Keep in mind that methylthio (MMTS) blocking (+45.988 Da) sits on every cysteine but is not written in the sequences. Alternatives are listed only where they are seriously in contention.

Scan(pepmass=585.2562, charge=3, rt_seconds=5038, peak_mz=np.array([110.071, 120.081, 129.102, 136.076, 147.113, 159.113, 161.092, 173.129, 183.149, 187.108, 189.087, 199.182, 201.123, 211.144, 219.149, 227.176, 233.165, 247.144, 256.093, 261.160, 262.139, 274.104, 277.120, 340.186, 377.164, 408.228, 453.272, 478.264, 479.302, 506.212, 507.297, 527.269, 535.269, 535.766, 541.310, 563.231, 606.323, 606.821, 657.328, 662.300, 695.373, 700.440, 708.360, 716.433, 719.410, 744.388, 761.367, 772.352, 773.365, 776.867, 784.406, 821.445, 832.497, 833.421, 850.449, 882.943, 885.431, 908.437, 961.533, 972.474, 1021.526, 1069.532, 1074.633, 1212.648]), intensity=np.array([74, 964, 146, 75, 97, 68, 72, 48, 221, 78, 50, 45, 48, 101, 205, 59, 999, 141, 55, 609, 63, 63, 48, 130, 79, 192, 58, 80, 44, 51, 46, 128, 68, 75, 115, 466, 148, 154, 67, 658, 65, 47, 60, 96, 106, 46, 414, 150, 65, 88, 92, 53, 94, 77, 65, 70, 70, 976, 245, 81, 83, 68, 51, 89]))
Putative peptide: TSACFEPSLDYM[+15.9949]VTK [99%]
Chemical formula: C75H116N16O26S3
Theoretical neutral mass: 1752.7409 Da
Precursor error: +3.4 ppm
Intensity explained: 21%
Bonds covered: 7 of 14
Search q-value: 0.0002
Protein: Carbamoyl-phosphate synthase [ammonia], mitochondrial (Cps1, P07756)
Protein's organism: Rattus norvegicus
Order taken from the database: T1-S2, A3-E6, Y11-T14
Ion assignments: {"imm(F)": 120.081, "y1-H2O": 129.102, "imm(Y)": 136.076, "y1": 147.113, "a2": 161.092, "b2": 189.087, "y9++": 535.269, "y9++ 13C": 535.766, "y5": 657.328, "y6-CH4SO": 708.360, "y6": 772.352, "y7-CH4SO": 821.445, "y7": 885.431, "y8": 972.474, "y9": 1069.532}

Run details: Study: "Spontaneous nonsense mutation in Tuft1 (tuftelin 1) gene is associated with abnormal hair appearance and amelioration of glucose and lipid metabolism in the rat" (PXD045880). Derived from Rattus norvegicus. Cleavage enzyme: trypsin. Instrument: Orbitrap Exploris 480; fragmentation: HCD.